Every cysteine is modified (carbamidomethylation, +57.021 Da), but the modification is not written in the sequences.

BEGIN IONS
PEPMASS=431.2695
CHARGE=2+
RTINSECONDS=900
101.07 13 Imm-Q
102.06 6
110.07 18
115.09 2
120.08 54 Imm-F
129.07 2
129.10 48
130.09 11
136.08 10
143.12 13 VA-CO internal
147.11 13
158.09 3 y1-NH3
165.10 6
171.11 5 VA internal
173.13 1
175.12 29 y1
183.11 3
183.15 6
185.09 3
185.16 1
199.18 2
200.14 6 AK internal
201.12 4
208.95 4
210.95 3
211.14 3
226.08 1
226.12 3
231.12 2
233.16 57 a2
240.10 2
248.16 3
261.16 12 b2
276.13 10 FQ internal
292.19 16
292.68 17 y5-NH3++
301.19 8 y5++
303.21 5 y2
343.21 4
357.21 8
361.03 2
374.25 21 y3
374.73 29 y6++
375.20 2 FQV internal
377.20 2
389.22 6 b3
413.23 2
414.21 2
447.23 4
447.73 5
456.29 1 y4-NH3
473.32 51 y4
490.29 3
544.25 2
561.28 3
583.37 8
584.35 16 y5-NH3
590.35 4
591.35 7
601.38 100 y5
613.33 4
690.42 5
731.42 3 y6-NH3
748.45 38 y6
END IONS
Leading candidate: LFQVAKR
How sure: 0.99
Modifications: none
Monoisotopic mass: 860.5232 Da
Matched intensity: 67%
Bond coverage: 6 of 6
Protein match: MICOS complex subunit MIC25 (CHCHD6, Q9BRQ6)
Measured neutral mass: 860.524 Da

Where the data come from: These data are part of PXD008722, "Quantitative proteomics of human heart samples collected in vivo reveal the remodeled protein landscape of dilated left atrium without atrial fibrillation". Organism of origin: Homo sapiens. Sample conditions: material: right atrium biopsy; clinical group: mitral valve regurgitation; fraction: 6. The sample was digested using trypsin. Instrument used: Q Exactive. Fragmentation used: HCD.